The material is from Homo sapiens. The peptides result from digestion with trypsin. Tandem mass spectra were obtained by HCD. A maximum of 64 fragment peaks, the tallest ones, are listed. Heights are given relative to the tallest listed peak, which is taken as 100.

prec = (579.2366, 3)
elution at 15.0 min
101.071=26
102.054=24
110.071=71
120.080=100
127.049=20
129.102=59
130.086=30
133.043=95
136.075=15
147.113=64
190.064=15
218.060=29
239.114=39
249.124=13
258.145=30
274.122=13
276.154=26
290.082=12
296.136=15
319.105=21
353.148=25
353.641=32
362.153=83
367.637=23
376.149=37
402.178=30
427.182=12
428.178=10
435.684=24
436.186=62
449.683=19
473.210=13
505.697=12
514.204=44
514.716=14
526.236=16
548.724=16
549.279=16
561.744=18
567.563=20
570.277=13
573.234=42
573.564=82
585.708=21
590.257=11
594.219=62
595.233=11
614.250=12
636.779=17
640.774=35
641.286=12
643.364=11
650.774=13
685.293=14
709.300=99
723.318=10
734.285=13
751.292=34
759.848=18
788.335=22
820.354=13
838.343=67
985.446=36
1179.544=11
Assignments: {"E immonium": 102.054, "H immonium": 110.071, "F immonium": 120.080, "y1-H2O": 129.102, "y1-NH3": 130.086, "a1": 133.043, "y1": 147.113, "a2": 190.064, "b2": 218.060, "int(TH)": 239.114, "y2-H2O": 258.145, "int(C[Carbamidomethyl]I)": 274.122, "y2": 276.154, "int(EC[Carbamidomethyl])": 290.082, "int(GTH)": 296.136, "b3": 319.105, "b7^2+": 376.149, "y3": 436.186, "b8^2+": 449.683, "b9^2+": 514.204, "y4": 549.279, "y8^2+": 561.744, "precursor-H2O^3+": 573.234, "precursor-NH3^3+": 573.564, "y9^2+": 590.257, "b10^2+": 594.219, "y10^2+": 640.774, "b11^2+": 650.774, "y5": 709.300, "b7": 751.292, "y13^2+": 788.335, "y6": 838.343}
Possible identities:
1) C[Carbamidomethyl]GTHTGHFEC[Carbamidomethyl]IC[Carbamidomethyl]EK, almost certain, 99%
Chemical formula: C70H106N22O24S3; Theoretical neutral mass: 1734.6912 Da; Intensity explained: 68%; Cleavages seen: 13 of 13; From protein: Sushi, von Willebrand factor type A, EGF and pentraxin domain-containing protein 1 (SVEP1, Q4LDE5); Organism: Homo sapiens